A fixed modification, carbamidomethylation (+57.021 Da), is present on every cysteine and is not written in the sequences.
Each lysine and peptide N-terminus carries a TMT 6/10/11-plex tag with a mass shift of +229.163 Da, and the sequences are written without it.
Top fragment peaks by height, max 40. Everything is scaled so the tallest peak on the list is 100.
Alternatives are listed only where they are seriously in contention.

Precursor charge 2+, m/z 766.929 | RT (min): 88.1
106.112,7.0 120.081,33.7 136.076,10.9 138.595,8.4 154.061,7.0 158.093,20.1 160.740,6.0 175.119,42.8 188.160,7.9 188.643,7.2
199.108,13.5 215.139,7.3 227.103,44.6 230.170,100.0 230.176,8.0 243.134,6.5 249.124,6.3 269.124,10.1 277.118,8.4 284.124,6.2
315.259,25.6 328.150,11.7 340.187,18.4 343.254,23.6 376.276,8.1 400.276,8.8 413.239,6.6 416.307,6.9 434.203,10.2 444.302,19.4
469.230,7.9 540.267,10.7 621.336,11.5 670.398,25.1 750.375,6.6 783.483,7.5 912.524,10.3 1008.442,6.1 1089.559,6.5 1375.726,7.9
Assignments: 175.119 y1, 621.336 y5, 750.375 y6, 1089.559 y9, 343.254 b1, 444.302 b2, 670.398 b4, 783.483 b5, 912.524 b6, 158.093 y1-NH3, 434.203 y3-NH3, 315.259 a1, 416.307 a2, 199.108 int(TP), 215.139 int(EI-CO), 227.103 int(PE), 243.134 int(EI), 249.124 int(FE-CO), 277.118 int(FE), 328.150 int(TPE), 340.187 int(PEI), 413.239 int(IEAV), 469.230 int(PEIE), 540.267 int(PEIEA), 120.081 F immonium, 230.170 whole tag
Peptide matches:
- LTPEIEAVFER: near certain
Modified residues: only the fixed ones; Theoretical neutral mass: 1531.8449 Da; Matched intensity: 82%; Protein: Kinesin like protein 67a (Klp67A, P91945); Taxon: Drosophila melanogaster; Residues the ladder does not order: P3-E4, A7-E10

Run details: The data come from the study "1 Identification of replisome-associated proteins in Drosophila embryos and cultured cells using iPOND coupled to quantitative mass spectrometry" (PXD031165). Material from Drosophila melanogaster was analysed. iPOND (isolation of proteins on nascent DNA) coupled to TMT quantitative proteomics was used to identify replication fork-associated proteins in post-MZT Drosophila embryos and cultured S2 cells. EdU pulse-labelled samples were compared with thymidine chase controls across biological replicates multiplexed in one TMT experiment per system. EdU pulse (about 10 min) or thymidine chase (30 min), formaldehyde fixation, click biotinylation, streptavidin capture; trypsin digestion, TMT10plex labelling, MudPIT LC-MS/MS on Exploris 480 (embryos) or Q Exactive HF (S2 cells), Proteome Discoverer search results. Conditions of this sample: material: whole embryos; time: 3-5 h after egg laying (post-MZT); extract: iPOND streptavidin pull-down of EdU-labelled nascent chromatin; multiplexed conditions: EdU pulse and thymidine chase replicates. Peptides were generated by digestion with trypsin. The data were collected using HCD fragmentation.